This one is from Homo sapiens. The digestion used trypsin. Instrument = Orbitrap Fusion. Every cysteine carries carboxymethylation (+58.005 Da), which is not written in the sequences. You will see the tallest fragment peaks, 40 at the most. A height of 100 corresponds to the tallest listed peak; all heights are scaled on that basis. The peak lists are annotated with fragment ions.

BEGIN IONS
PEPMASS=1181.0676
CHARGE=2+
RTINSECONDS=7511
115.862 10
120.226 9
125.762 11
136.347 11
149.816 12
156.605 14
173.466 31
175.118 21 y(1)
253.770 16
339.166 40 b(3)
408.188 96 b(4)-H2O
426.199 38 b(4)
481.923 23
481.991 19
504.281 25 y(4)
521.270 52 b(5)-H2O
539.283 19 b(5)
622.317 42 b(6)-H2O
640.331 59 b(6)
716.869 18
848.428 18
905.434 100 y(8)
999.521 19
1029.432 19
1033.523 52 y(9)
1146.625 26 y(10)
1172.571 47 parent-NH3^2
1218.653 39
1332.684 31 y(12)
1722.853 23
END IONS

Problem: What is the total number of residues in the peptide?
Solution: Number of residues: 21.

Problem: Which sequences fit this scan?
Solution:
#1 [-17.0265]-QVQSLTCEVDALKGTNESLER	almost certain